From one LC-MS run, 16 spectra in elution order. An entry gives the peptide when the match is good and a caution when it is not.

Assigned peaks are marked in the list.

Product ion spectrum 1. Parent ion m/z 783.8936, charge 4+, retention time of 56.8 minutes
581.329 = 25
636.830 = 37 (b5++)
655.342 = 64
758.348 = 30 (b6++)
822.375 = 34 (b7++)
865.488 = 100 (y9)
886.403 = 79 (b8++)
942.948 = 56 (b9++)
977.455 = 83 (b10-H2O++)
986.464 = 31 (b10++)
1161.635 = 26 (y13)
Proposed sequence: (+304.21)-MK(+304.21)DC(+57.02)EY(+79.97)QQISPGAAPLPASPGAR
Certainty: 90%
Modified residues: a TMTpro tag on the N-terminus, a TMTpro tag on K2, carbamidomethylation on C4 and phosphorylation on Y6
Monoisotopic mass: 3131.5430 Da

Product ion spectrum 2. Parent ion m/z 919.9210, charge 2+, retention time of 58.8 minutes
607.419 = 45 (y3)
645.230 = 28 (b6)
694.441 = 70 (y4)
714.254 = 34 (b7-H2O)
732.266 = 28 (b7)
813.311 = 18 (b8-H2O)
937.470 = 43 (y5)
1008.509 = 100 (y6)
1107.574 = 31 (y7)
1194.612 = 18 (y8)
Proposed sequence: (+42.01)-GDMANNSVAY(+79.97)SGVK(+304.21)
Certainty: 90%
Modified residues: acetylation on the N-terminus, phosphorylation on Y10 and a TMTpro tag on K14
Monoisotopic mass: 1837.8242 Da

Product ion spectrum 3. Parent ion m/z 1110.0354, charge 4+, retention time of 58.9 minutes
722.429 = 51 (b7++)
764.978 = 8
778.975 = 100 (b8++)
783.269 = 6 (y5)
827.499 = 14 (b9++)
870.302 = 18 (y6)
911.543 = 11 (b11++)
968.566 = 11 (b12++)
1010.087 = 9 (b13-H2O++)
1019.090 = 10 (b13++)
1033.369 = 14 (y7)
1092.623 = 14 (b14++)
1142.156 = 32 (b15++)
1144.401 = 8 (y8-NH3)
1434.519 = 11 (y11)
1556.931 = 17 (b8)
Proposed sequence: (+304.21)-K(+304.21)HQVVQDLPPANTFVGTGDTTSTGSEQYSDY(+79.97)SYR
Certainty: 45%
Close rivals: (+304.21)-K(+304.21)HQVVQDLPPANTFVGTGDTTSTGSEQYSDYSY(+79.97)R [45%]
These differ only in where the modification sits.

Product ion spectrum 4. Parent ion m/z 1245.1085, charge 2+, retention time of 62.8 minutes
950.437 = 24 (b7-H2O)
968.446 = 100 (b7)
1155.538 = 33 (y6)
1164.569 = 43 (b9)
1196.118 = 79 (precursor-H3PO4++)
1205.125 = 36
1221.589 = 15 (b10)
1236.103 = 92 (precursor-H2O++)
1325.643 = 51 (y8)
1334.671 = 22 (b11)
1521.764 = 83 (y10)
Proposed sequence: (+304.21)-SDSASSEPVGIY(+79.97)QGFEK(+304.21)
Certainty: 90%
Modified residues: a TMTpro tag on the N-terminus, phosphorylation on Y12 and a TMTpro tag on K17
Monoisotopic mass: 2488.2020 Da

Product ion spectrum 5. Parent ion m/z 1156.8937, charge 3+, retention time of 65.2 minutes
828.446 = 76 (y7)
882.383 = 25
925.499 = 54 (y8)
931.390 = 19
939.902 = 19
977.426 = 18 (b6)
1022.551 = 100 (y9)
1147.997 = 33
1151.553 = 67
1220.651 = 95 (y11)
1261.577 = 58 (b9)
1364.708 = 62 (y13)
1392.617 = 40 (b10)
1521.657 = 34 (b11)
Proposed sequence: (+304.21)-GSVADY(+79.97)GNLMENQDLLGSPTPPPPPPHQR
Certainty: 90%
Modified residues: a TMTpro tag on the N-terminus and phosphorylation on Y6
Monoisotopic mass: 3467.6506 Da

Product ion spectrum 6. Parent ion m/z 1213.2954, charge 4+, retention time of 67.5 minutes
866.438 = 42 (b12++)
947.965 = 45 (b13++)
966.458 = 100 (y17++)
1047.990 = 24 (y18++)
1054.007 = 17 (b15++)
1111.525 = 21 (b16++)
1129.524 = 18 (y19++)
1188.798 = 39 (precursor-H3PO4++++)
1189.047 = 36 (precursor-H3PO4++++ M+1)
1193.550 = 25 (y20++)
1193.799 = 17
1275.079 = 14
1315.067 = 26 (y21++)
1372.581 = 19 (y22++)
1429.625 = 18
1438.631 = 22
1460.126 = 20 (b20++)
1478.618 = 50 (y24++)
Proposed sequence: (+304.21)-RVPEYYGPYSSQYPDDY(+79.97)QYYPPGVRPESIC(+57.02)SMPAYDR
Certainty: 20%
Close rivals: (+304.21)-RVPEYYGPYSSQYPDDYQYY(+79.97)PPGVRPESIC(+57.02)SMPAYDR [15%]; (+304.21)-RVPEYYGPYSSQYPDDYQY(+79.97)YPPGVRPESIC(+57.02)SMPAYDR [10%]; anything else [55%]
These differ only in where the modification sits.

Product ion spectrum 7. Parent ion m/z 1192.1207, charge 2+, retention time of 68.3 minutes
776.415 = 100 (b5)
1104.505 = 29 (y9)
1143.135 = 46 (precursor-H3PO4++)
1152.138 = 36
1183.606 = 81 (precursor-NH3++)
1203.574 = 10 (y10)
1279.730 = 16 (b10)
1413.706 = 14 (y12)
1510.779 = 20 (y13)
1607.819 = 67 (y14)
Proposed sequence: (+304.21)-ATGNQPPPLVGTY(+79.97)NTLLSR
Certainty: 90%
Modified residues: a TMTpro tag on the N-terminus and phosphorylation on Y13
Monoisotopic mass: 2382.2269 Da

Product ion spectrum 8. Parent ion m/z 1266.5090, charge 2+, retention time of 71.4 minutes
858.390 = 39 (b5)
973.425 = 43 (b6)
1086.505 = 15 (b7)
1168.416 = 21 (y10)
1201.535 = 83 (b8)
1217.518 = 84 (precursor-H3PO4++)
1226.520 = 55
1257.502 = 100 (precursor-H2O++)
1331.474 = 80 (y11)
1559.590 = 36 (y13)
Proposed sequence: (+304.21)-SMGYDDLDYGMMSDY(+79.97)GTAR
Certainty: 85%
Close rivals: anything else [15%]
Modified residues: a TMTpro tag on the N-terminus and phosphorylation on Y15
Monoisotopic mass: 2531.0017 Da

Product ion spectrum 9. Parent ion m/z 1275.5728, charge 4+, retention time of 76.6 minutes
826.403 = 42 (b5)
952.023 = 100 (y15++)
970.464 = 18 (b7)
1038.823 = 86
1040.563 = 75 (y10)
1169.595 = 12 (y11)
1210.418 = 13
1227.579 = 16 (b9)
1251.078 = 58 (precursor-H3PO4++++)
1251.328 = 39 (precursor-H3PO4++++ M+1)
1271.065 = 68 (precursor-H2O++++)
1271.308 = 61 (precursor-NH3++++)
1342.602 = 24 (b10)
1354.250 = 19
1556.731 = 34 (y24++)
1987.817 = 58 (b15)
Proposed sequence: (+304.21)-MAGFDGSAWDEEEEEPPDHQY(+79.97)YNDFPGK(+304.21)EPPLGGVVDMR
Certainty: 30%
Close rivals: (+304.21)-MAGFDGSAWDEEEEEPPDHQYY(+79.97)NDFPGK(+304.21)EPPLGGVVDMR [30%]; anything else [40%]
These differ only in where the modification sits.

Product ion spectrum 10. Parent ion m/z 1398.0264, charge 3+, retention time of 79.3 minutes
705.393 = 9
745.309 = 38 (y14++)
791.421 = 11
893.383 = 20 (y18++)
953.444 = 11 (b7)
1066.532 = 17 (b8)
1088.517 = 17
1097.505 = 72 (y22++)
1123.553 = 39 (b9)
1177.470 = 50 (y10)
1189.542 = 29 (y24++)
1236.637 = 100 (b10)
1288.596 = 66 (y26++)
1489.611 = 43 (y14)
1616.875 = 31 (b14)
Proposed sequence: (+304.21)-ENSGSSSIGIPIAVPTPSPPTIGPAAPGSAPGSQY(+79.97)GTMTR
Certainty: 85%
Close rivals: anything else [15%]
Modified residues: a TMTpro tag on the N-terminus and phosphorylation on Y35
Monoisotopic mass: 4191.0520 Da

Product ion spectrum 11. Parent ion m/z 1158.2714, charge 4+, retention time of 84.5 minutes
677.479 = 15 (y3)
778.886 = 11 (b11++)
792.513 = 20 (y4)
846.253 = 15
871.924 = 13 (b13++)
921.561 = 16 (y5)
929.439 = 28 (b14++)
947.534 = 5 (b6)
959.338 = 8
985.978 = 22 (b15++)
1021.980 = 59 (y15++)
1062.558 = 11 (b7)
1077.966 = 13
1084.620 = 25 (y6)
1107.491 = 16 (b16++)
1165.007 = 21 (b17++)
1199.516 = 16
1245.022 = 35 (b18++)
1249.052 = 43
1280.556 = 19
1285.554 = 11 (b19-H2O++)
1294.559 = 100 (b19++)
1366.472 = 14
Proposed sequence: (+304.21)-SLEELADEHDLGEDIY(+79.97)DC(+57.02)VPC(+57.02)EDGGDDIYEDIIK(+304.21)
Certainty: 90%
Modified residues: a TMTpro tag on the N-terminus, phosphorylation on Y16, carbamidomethylation on C18, carbamidomethylation on C21 and a TMTpro tag on K34
Monoisotopic mass: 4629.0473 Da

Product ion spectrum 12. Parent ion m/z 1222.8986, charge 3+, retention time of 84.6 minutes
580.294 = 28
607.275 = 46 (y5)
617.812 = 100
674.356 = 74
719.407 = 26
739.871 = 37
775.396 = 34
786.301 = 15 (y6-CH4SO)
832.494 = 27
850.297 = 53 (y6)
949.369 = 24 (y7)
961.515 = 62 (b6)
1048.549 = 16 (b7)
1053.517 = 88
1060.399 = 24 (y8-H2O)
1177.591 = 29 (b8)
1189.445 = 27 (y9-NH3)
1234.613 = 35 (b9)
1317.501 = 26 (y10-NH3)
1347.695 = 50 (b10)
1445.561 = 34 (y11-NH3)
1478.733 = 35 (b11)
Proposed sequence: (+304.21)-VAEDLESEGLMAEEVQAVQQQEVY(+79.97)GMM(+15.99)PR
Certainty: 50%
Close rivals: (+304.21)-VAEDLESEGLMAEEVQAVQQQEVY(+79.97)GM(+15.99)MPR [40%]
These differ only in where the modification sits.

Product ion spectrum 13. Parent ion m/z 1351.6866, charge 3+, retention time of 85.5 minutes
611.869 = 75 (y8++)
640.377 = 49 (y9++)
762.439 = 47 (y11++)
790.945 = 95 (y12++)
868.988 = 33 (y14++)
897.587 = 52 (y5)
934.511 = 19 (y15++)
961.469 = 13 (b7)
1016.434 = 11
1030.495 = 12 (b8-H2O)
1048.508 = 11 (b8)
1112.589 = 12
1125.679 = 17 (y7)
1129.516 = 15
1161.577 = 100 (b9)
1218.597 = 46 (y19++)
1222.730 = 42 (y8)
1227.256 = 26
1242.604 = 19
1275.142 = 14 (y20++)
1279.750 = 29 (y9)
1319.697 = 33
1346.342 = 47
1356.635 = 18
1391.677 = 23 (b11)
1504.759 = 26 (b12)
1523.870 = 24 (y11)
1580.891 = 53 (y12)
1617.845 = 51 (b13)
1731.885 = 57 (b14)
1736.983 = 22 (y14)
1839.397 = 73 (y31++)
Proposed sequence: (+304.21)-APPC(+57.02)SGSSITEIINPNY(+79.97)MGVGPFGPPMPLHVK(+304.21)
Certainty: 99%
Modified residues: a TMTpro tag on the N-terminus, carbamidomethylation on C4, phosphorylation on Y17 and a TMTpro tag on K32
Monoisotopic mass: 4052.0260 Da

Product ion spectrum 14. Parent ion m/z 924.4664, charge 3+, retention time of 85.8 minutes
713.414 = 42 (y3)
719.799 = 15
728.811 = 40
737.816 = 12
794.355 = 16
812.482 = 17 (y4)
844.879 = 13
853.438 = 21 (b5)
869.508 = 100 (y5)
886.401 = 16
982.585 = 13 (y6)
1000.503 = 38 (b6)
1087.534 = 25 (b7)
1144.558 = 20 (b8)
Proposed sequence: (+304.21)-FADNTFSGSY(+79.97)ITTIGVDFK(+304.21)
Certainty: 80%
Close rivals: (+304.21)-FADNTFSGS(+79.97)YITTIGVDFK(+304.21) [10%]; anything else [10%]
These differ only in where the modification sits.

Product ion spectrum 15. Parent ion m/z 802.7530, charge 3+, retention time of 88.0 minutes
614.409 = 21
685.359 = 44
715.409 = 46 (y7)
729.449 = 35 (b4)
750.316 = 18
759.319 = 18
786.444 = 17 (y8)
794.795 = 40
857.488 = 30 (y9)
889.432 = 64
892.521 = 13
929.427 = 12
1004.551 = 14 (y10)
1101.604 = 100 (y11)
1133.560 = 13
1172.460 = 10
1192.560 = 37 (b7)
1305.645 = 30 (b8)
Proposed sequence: (+304.21)-LPVDYY(+79.97)GIPFAAPTALASR
Certainty: 70%
Close rivals: (+304.21)-LPVDY(+79.97)YGIPFAAPTALASR [25%]
These differ only in where the modification sits.

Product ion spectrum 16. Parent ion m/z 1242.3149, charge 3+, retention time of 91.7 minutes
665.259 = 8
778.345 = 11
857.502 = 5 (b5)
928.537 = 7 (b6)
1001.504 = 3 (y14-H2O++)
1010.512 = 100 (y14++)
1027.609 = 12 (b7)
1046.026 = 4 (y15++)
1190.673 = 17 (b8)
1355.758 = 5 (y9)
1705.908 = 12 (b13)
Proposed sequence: (+304.21)-NVPEIAVYPAFEAPPQY(+79.97)VLPTYEMAVK(+304.21)
Certainty: 80%
Close rivals: (+304.21)-NVPEIAVYPAFEAPPQYVLPTY(+79.97)EMAVK(+304.21) [10%]
These differ only in where the modification sits.

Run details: Sample species: Homo sapiens. Experimental condition: strain: Cuto28 (ROS1 fusion lung adenocarcinoma cell line); material: cells. Digestion enzyme: trypsin. Data acquired on Q Exactive.